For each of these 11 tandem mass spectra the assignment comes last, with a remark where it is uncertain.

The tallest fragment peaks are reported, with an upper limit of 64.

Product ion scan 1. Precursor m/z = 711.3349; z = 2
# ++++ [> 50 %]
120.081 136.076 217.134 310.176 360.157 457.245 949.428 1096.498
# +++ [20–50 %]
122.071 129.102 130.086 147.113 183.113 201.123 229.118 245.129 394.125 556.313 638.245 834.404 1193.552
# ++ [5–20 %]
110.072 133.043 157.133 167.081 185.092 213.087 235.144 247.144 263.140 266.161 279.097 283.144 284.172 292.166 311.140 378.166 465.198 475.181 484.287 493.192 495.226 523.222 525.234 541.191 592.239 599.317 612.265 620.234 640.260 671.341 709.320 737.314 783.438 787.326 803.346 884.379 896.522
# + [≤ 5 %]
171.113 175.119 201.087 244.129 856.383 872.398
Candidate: IDPFDYDVFYK 0.99
Modifications: none
Backbone bonds with an ion: 9 of 10
Residues whose order the peaks leave open: I1-D2
Fragment matches:
m/z 147.113: y1 +K
m/z 310.176: y2 +Y
m/z 457.245: y3 +F
m/z 556.313: y4 +V
m/z 671.341: y5 +D
m/z 834.404: y6 +Y
m/z 949.428: y7 +D
m/z 1096.498: y8 +F
m/z 1193.552: y9 +P
m/z 229.118: b2 +ID
m/z 129.102: y1-H2O
m/z 130.086: y1-NH3
m/z 292.166: y2-H2O
m/z 201.123: a2
m/z 185.092: internal DP-CO
m/z 213.087: internal DP
m/z 217.134: internal PF-CO
m/z 245.129: internal PF
m/z 247.144: internal VF
m/z 279.097: internal DY
m/z 283.144: internal FY-CO
m/z 311.140: internal FY
m/z 360.157: internal DPF
m/z 378.166: internal YDV
m/z 394.125: internal DYD
m/z 475.181: internal DPFD
m/z 493.192: internal DYDV
m/z 523.222: internal PFDY
m/z 525.234: internal YDVF
m/z 541.191: internal FDYD
m/z 638.245: internal PFDYD
m/z 737.314: internal PFDYDV
m/z 120.081: imm F
m/z 136.076: imm Y

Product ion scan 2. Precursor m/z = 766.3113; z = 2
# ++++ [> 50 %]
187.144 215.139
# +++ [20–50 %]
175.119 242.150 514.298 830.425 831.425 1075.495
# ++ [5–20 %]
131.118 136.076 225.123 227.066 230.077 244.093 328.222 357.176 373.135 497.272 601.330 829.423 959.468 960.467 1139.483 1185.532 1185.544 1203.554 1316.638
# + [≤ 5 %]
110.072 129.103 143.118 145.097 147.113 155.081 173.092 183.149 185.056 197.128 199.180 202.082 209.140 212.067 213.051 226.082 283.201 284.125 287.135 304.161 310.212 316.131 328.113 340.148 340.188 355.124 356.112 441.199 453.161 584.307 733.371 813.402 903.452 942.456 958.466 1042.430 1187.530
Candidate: DNYPGEFC[Carbamidomethyl]ESWK 0.90
Modifications: carbamidomethylation on C8
Backbone bonds with an ion: 4 of 11
Residues whose order the peaks leave open: D1-N2, G5-W11
Fragment matches:
m/z 147.113: y1 +K
m/z 1042.430: y8
m/z 1139.483: y9 +P
m/z 230.077: b2 +DN
m/z 129.103: y1-H2O
m/z 212.067: b2-H2O
m/z 213.051: b2-NH3
m/z 202.082: a2
m/z 136.076: imm Y

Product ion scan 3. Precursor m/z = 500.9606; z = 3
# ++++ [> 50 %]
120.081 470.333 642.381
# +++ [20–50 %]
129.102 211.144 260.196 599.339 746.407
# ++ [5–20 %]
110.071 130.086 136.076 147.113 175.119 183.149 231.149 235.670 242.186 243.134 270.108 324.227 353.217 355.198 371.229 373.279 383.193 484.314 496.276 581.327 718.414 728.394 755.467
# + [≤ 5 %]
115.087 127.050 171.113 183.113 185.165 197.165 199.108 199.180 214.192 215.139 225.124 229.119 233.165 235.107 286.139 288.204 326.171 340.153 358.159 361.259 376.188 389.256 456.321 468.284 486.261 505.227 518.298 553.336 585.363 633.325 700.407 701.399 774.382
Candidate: KLELDFLGDPLLK 0.99
Modifications: none
Backbone bonds with an ion: 11 of 12
Taxon: Spodoptera frugiperda
Residues whose order the peaks leave open: K1-L2
Fragment matches:
m/z 147.113: y1 +K
m/z 260.196: y2 +L
m/z 373.279: y3 +L
m/z 470.333: y4 +P
m/z 235.670: y4^2
m/z 585.363: y5 +D
m/z 642.381: y6 +G
m/z 755.467: y7 +L
m/z 242.186: b2 +KL
m/z 371.229: b3 +E
m/z 484.314: b4 +L
m/z 599.339: b5 +D
m/z 746.407: b6 +F
m/z 129.102: y1-H2O
m/z 130.086: y1-NH3
m/z 353.217: b3-H2O
m/z 581.327: b5-H2O
m/z 728.394: b6-H2O
m/z 214.192: a2
m/z 456.321: a4
m/z 718.414: a6
m/z 171.113: internal LG
m/z 183.149: internal PL-CO
m/z 211.144: internal PL
m/z 215.139: internal LE-CO
m/z 225.124: internal LE-H2O
m/z 229.119: internal LD
m/z 243.134: internal LE
m/z 270.108: internal GDP
m/z 286.139: internal LGD
m/z 324.227: internal PLL
m/z 326.171: internal DPL
m/z 358.159: internal ELD
m/z 376.188: internal LDF
m/z 383.193: internal LGDP
m/z 505.227: internal ELDF
m/z 120.081: imm F

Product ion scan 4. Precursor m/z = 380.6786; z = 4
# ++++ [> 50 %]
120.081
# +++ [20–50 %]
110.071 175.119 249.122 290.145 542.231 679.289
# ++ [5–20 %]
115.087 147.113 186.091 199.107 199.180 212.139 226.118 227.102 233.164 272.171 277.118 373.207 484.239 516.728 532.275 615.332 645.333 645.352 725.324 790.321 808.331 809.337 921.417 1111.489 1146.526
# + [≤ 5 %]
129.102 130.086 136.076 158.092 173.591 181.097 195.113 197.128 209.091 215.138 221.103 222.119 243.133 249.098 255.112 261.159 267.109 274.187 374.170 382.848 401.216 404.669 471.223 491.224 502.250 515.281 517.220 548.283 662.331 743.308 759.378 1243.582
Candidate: FEPPQIEHHDDR 0.99
Modifications: none
Backbone bonds with an ion: 9 of 11
Taxon: Spodoptera frugiperda
Residues whose order the peaks leave open: F1-E2, H9-D10
Fragment matches:
m/z 175.119: y1 +R
m/z 290.145: y2 +D
m/z 542.231: y4 +HD
m/z 679.289: y5 +H
m/z 227.102: y5^3
m/z 808.331: y6 +E
m/z 404.669: y6^2
m/z 921.417: y7 +I
m/z 1146.526: y9 +PQ
m/z 382.848: y9^3
m/z 1243.582: y10 +P
m/z 277.118: b2 +FE
m/z 374.170: b3 +P
m/z 471.223: b4 +P
m/z 158.092: y1-NH3
m/z 790.321: y6-H2O
m/z 516.728: y8-NH3^2
m/z 249.122: a2
m/z 195.113: internal PP
m/z 215.138: internal IE-CO
m/z 226.118: internal PQ
m/z 243.133: internal IE
m/z 249.098: internal EH-H2O
m/z 267.109: internal EH
m/z 110.071: imm H
m/z 120.081: imm F

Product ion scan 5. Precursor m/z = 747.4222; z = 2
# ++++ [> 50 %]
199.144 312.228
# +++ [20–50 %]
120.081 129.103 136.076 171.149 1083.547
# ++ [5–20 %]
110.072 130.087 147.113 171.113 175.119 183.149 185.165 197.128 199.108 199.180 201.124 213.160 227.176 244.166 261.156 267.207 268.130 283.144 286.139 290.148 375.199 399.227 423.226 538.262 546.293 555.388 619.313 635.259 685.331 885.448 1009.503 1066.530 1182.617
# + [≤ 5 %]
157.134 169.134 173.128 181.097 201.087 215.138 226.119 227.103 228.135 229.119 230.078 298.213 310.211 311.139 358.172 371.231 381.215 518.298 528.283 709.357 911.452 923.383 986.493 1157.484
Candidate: VVIVPTSLFYNNK 0.99
Modifications: none
Backbone bonds with an ion: 10 of 12
Residues whose order the peaks leave open: S7-L8
Fragment matches:
m/z 147.113: y1 +K
m/z 261.156: y2 +N
m/z 375.199: y3 +N
m/z 538.262: y4 +Y
m/z 685.331: y5 +F
m/z 885.448: y7 +SL
m/z 986.493: y8 +T
m/z 1083.547: y9 +P
m/z 1182.617: y10 +V
m/z 199.144: b2 +VV
m/z 312.228: b3 +I
m/z 129.103: y1-H2O
m/z 130.087: y1-NH3
m/z 358.172: y3-NH3
m/z 1066.530: y9-NH3
m/z 171.149: a2
m/z 169.134: internal VP-CO
m/z 171.113: internal PT-CO
m/z 173.128: internal SL-CO
m/z 181.097: internal PT-H2O
m/z 185.165: internal VI-CO
m/z 197.128: internal VP
m/z 199.108: internal PT
m/z 201.124: internal SL
m/z 213.160: internal VI
m/z 268.130: internal PTS-H2O
m/z 283.144: internal FY-CO
m/z 286.139: internal PTS
m/z 310.211: internal IVP
m/z 311.139: internal FY
m/z 399.227: internal PTSL
m/z 546.293: internal PTSLF
m/z 709.357: internal PTSLFY
m/z 120.081: imm F
m/z 136.076: imm Y

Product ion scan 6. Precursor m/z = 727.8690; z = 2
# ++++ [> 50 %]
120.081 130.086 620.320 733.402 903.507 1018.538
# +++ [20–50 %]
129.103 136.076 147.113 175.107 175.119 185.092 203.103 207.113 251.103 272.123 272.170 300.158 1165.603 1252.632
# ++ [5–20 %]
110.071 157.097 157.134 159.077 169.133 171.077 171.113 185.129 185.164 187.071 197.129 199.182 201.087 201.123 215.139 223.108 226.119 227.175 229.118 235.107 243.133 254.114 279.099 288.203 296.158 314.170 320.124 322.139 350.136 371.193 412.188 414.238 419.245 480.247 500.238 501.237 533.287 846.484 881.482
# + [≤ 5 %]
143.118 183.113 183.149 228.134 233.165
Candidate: TTSFDGILSNMIR 0.99
Modifications: none
Backbone bonds with an ion: 11 of 12
Residues whose order the peaks leave open: none
Fragment matches:
m/z 175.119: y1 +R
m/z 288.203: y2 +I
m/z 419.245: y3 +M
m/z 533.287: y4 +N
m/z 620.320: y5 +S
m/z 733.402: y6 +L
m/z 846.484: y7 +I
m/z 903.507: y8 +G
m/z 1018.538: y9 +D
m/z 1165.603: y10 +F
m/z 1252.632: y11 +S
m/z 203.103: b2 +TT
m/z 185.092: b2-H2O
m/z 272.123: b3-H2O
m/z 175.107: a2
m/z 143.118: internal GI-CO
m/z 171.113: internal GI
m/z 183.113: internal LS-H2O
m/z 199.182: internal IL-CO
m/z 201.123: internal LS
m/z 207.113: internal SF-CO
m/z 227.175: internal IL
m/z 235.107: internal SF
m/z 320.124: internal FDG
m/z 350.136: internal SFD
m/z 120.081: imm F

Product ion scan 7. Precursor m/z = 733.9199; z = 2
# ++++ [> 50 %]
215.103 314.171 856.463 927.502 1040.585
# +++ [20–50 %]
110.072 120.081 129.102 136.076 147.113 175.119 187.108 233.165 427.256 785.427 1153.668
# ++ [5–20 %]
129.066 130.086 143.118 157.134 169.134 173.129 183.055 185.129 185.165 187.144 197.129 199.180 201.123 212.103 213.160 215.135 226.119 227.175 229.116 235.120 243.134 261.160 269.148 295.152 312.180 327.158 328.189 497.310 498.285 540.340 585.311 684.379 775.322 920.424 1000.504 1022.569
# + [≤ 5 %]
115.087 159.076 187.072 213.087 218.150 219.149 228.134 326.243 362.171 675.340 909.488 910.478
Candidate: DVVILAATVSSVHR 0.65; else DVVLLAATVSSVHR 0.30
Fragment matches for the first candidate:
m/z 175.119: y1 +R
m/z 312.180: y2 +H
m/z 585.311: y5 +SSV
m/z 684.379: y6 +V
m/z 785.427: y7 +T
m/z 856.463: y8 +A
m/z 927.502: y9 +A
m/z 1040.585: y10 +L
m/z 1153.668: y11 +I
m/z 215.103: b2 +DV
m/z 314.171: b3 +V
m/z 427.256: b4 +I
m/z 540.340: b5 +L
m/z 295.152: y2-NH3
m/z 909.488: y9-H2O
m/z 910.478: y9-NH3
m/z 1022.569: y10-H2O
m/z 187.108: a2
m/z 157.134: internal LA-CO
m/z 173.129: internal TV-CO
m/z 185.129: internal LA
m/z 185.165: internal VI-CO
m/z 199.180: internal IL-CO
m/z 201.123: internal TV
m/z 213.160: internal VI
m/z 227.175: internal IL
m/z 326.243: internal VIL
m/z 110.072: imm H

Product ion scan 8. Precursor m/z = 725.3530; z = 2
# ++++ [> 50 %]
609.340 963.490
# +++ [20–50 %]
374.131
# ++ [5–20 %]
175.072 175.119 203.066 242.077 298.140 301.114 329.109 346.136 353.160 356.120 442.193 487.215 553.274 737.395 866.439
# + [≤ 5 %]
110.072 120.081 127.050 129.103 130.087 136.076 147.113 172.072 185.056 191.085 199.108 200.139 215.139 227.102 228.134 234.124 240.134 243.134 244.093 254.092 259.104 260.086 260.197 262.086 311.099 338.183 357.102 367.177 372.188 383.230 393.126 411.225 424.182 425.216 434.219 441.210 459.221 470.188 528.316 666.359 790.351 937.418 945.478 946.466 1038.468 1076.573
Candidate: DSGNIPEAIQSYR 0.99
Modifications: none
Backbone bonds with an ion: 11 of 12
Residues whose order the peaks leave open: D1-S2
Fragment matches:
m/z 175.119: y1 +R
m/z 338.183: y2 +Y
m/z 425.216: y3 +S
m/z 553.274: y4 +Q
m/z 666.359: y5 +I
m/z 737.395: y6 +A
m/z 866.439: y7 +E
m/z 963.490: y8 +P
m/z 1076.573: y9 +I
m/z 203.066: b2 +DS
m/z 260.086: b3 +G
m/z 374.131: b4 +N
m/z 487.215: b5 +I
m/z 945.478: y8-H2O
m/z 946.466: y8-NH3
m/z 185.056: b2-H2O
m/z 242.077: b3-H2O
m/z 356.120: b4-H2O
m/z 357.102: b4-NH3
m/z 470.188: b5-NH3
m/z 175.072: a2
m/z 346.136: a4
m/z 459.221: a5
m/z 172.072: internal GN
m/z 199.108: internal PE-CO
m/z 200.139: internal NI-CO
m/z 227.102: internal PE
m/z 228.134: internal NI
m/z 259.104: internal SGN
m/z 298.140: internal PEA
m/z 372.188: internal SGNI
m/z 411.225: internal IPEA
m/z 136.076: imm Y

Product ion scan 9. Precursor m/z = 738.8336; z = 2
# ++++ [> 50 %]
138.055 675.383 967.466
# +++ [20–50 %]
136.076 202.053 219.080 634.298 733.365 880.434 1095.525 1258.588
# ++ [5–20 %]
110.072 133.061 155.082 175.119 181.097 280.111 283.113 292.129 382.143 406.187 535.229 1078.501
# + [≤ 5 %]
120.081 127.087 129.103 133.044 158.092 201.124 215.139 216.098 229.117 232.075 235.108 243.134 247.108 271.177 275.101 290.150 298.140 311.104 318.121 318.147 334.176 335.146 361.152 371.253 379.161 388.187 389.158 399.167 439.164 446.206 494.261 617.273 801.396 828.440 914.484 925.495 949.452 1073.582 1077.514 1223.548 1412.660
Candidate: AM[Oxidation]YQSFVVEAC[Carbamidomethyl]R 0.99
Modifications: oxidation on M2 and carbamidomethylation on C11
Backbone bonds with an ion: 10 of 11
Residues whose order the peaks leave open: A1-M2
Fragment matches:
m/z 175.119: y1 +R
m/z 335.146: y2 +C[Carbamidomethyl]
m/z 406.187: y3 +A
m/z 535.229: y4 +E
m/z 634.298: y5 +V
m/z 733.365: y6 +V
m/z 880.434: y7 +F
m/z 967.466: y8 +S
m/z 1095.525: y9 +Q
m/z 1258.588: y10 +Y
m/z 219.080: b2 +AM[Oxidation]
m/z 382.143: b3 +Y
m/z 158.092: y1-NH3
m/z 318.121: y2-NH3
m/z 389.158: y3-NH3
m/z 617.273: y5-NH3
m/z 949.452: y8-H2O
m/z 1077.514: y9-H2O
m/z 1078.501: y9-NH3
m/z 155.082: b2-CH4SO
m/z 318.147: b3-CH4SO
m/z 446.206: b4-CH4SO
m/z 201.124: internal VE-CO
m/z 216.098: internal QS
m/z 229.117: internal VE
m/z 232.075: internal AC[Carbamidomethyl]
m/z 235.108: internal SF
m/z 283.113: internal M[Oxidation]Y-CO
m/z 292.129: internal YQ
m/z 311.104: internal M[Oxidation]Y
m/z 334.176: internal SFV
m/z 361.152: internal YQS-H2O
m/z 379.161: internal YQS
m/z 439.164: internal M[Oxidation]YQ
m/z 120.081: imm F
m/z 133.044: imm C(cam)
m/z 136.076: imm Y

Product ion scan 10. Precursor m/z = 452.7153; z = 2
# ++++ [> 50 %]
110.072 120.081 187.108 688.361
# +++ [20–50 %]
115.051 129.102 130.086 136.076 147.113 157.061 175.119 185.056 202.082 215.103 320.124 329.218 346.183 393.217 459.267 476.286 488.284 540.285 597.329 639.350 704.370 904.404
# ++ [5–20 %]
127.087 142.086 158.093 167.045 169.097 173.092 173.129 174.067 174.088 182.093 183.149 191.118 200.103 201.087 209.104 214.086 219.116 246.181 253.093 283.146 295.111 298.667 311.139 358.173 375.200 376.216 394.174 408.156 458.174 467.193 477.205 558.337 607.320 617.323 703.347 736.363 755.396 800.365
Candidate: SNYFM[Oxidation]VK 0.99
Modifications: oxidation on M5
Backbone bonds with an ion: 5 of 6
Taxon: Spodoptera frugiperda
Residues whose order the peaks leave open: S1-N2
Fragment matches:
m/z 147.113: y1 +K
m/z 246.181: y2 +V
m/z 393.217: y3 +M[Oxidation]
m/z 540.285: y4 +F
m/z 703.347: y5 +Y
m/z 202.082: b2 +SN
m/z 129.102: y1-H2O
m/z 130.086: y1-NH3
m/z 329.218: y3-CH4SO
m/z 476.286: y4-CH4SO
m/z 639.350: y5-CH4SO
m/z 800.365: y6-NH3
m/z 185.056: b2-NH3
m/z 174.088: a2
m/z 458.174: internal YFM[Oxidation]
m/z 120.081: imm F
m/z 136.076: imm Y

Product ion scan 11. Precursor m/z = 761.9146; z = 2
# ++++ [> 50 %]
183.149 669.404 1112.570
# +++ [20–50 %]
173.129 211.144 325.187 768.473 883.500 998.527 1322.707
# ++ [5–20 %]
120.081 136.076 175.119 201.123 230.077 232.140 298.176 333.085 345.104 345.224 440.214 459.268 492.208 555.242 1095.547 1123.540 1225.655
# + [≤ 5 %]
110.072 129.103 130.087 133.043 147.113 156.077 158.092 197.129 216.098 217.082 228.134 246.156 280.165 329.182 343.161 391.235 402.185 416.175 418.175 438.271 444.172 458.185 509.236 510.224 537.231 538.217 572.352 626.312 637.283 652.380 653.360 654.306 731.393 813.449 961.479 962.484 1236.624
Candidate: SIPINDDVPLNIGR 0.99
Modifications: none
Backbone bonds with an ion: 12 of 13
Residues whose order the peaks leave open: S1-I2
Fragment matches:
m/z 175.119: y1 +R
m/z 232.140: y2 +G
m/z 345.224: y3 +I
m/z 459.268: y4 +N
m/z 572.352: y5 +L
m/z 669.404: y6 +P
m/z 768.473: y7 +V
m/z 883.500: y8 +D
m/z 998.527: y9 +D
m/z 1112.570: y10 +N
m/z 1225.655: y11 +I
m/z 1322.707: y12 +P
m/z 201.123: b2 +SI
m/z 298.176: b3 +P
m/z 158.092: y1-NH3
m/z 652.380: y6-NH3
m/z 1095.547: y10-NH3
m/z 280.165: b3-H2O
m/z 173.129: a2
m/z 183.149: internal IP-CO
m/z 197.129: internal VP
m/z 211.144: internal IP
m/z 228.134: internal IN
m/z 230.077: internal ND
m/z 325.187: internal PIN
m/z 343.161: internal IND
m/z 345.104: internal NDD
m/z 438.271: internal IPIN
m/z 440.214: internal PIND
m/z 444.172: internal NDDV
m/z 458.185: internal INDD
m/z 555.242: internal PINDD
m/z 654.306: internal PINDDV

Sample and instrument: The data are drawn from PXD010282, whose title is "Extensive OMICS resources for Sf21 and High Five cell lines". Species listed for the study: Spodoptera frugiperda and Trichoplusia ni. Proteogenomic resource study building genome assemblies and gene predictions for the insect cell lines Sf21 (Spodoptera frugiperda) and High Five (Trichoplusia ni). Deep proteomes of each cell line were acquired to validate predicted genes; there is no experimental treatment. The digest was prepared with trypsin. Fragment m/z values are singly charged equivalents where a charge could be assigned, and as recorded otherwise.